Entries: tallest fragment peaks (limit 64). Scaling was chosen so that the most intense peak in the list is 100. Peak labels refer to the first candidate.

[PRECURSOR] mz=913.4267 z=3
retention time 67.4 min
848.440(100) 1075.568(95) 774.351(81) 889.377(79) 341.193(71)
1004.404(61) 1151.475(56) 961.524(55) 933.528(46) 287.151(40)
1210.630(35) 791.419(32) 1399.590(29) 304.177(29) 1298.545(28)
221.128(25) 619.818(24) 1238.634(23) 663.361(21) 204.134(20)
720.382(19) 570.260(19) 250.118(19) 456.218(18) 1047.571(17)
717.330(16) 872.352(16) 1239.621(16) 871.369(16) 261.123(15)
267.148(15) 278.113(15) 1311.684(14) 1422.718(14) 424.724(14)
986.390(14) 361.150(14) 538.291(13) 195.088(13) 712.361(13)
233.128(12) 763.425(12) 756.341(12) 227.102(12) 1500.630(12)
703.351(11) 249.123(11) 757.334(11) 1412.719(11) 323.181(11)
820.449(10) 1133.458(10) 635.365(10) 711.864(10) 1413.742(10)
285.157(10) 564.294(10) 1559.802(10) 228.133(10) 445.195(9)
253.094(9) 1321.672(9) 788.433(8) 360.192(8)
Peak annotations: 204.13 [y2 +GK], 341.19 [y3 +H], 456.22 [y4 +D], 570.26 [y5 +N], 717.33 [y6 +F], 774.35 [y7 +G], 889.38 [y8 +N[Deamidated]], 445.20 [y8(2+)], 1004.40 [y9 +D], 1151.48 [y10 +F], 1298.55 [y11 +F], 1399.59 [y12 +T], 1500.63 [y13 +T], 304.18 [b2 +FR], 564.29 [b4 +PY], 663.36 [b5 +V], 720.38 [b6 +G], 791.42 [b7 +A], 848.44 [b8 +G], 424.72 [b8(2+)], 961.52 [b9 +I], 1075.57 [b10 +N], 538.29 [b10(2+)], 1238.63 [b11 +Y], 619.82 [b11(2+)], 756.34 [y7-H2O], 871.37 [y8-H2O], 872.35 [y8-NH3], 986.39 [y9-H2O], 1133.46 [y10-H2O], 287.15 [b2-NH3], 323.18 [b5-H2O(2+)], 703.35 [b6-NH3], 1321.67 [b12-H2O], 1422.72 [b13-H2O], 711.86 [b13-H2O(2+)], 635.37 [a5], 763.43 [a7], 820.45 [a8], 933.53 [a9], 1047.57 [a10], 1210.63 [a11], 195.09 [internal HG], 221.13 [internal TF-CO], 228.13 [internal IN], 233.13 [internal PY-CO], 249.12 [internal TF], 250.12 [internal NY-CO], 253.09 [internal DH], 261.12 [internal PY], 278.11 [internal NY], 285.16 [internal GIN], 360.19 [internal PYV], 712.36 [b13-H2O(2+) M+1]
Peptide call: FRPYVGAGINYTTFFDN[Deamidated]GFNDHGK (very high, 99%)
Formula: C127H172N32O37
Calculated mass: 2737.2561 Da
Precursor error: +0.8 ppm
Explained intensity: 92%
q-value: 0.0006
Taxon: Escherichia coli
Precursor neutral mass: 2737.258 Da

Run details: Sample source (organism): Escherichia coli. Digestion: trypsin. Instrument: Q Exactive (fragmentation by HCD).